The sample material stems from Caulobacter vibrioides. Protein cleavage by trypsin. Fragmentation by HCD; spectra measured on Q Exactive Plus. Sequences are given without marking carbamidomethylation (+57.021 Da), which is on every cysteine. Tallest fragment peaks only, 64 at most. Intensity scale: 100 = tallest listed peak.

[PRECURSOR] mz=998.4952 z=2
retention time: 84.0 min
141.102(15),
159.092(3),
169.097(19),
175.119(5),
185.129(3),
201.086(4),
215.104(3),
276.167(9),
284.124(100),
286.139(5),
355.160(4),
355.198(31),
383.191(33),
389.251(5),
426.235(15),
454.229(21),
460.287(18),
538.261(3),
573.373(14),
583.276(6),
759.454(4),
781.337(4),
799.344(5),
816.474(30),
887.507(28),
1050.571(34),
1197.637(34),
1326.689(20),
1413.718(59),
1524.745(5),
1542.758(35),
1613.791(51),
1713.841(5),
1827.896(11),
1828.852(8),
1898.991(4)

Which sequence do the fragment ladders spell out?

The precursor m/z of 998.4952 at charge 2+ translates to a neutral mass of 1994.976 Da.

y ions, from the C-terminus, starting at water plus a proton (19.018):
y1 175.119: +156.101 = R
y2 276.167: +101.048 = T
y3 389.251: +113.084 = L/I
y4 460.287: +71.036 = A
y5 573.373: +113.086 = L/I
y6 759.454: +186.081 = W
y7 816.474: +57.020 = G
y8 887.507: +71.033 = A
y9 1050.571: +163.064 = Y
y10 1197.637: +147.066 = F
y11 1326.689: +129.052 = E
y12 1413.718: +87.029 = S
y13 1542.758: +129.040 = E
y14 1613.791: +71.033 = A
y16 1827.896: +214.105 = a gap, perhaps D + V
End of the y ladder to MH+: 168.09 = a gap, perhaps A + P

The b-ion series, read from the N-terminus, with a start of 1.007 (one proton):
b2 169.097: +168.090 = a gap, perhaps A + P
b3 284.124: +115.027 = D
b4 383.191: +99.067 = V
b5 454.229: +71.038 = A
b6 583.276: +129.047 = E
b8 799.344: +216.068 = a gap, perhaps D + T, or E + S

These singly charged ions give only part of the sequence: [168.090 Da]DVAESEFYAGWLALTR. Mass does not tell L from I, so L stands for either.

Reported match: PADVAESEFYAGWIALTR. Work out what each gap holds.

The gap of 168.090 is PA, calculated 168.090.
Its calculated mass is 1994.974 Da, and the precursor gives 1994.976.

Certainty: 0.99
Peak annotations: a2 at 141.10, immonium W at 159.09, b2 at 169.10, y1 at 175.12, int IA at 185.13, int AE at 201.09, int DV at 215.10, y2 at 276.17, b3 at 284.12, int ADV at 286.14, a4 at 355.20, b4 at 383.19, y3 at 389.25, a5 at 426.24, b5 at 454.23, y4 at 460.29, y5 at 573.37, b6 at 583.28, y6 at 759.45, b8-H2O at 781.34, b8 at 799.34, y7 at 816.47, y8 at 887.51, y9 at 1050.57, y10 at 1197.64, y11 at 1326.69, y12 at 1413.72, y13-H2O at 1524.75, y13 at 1542.76, y14 at 1613.79, y16 at 1827.90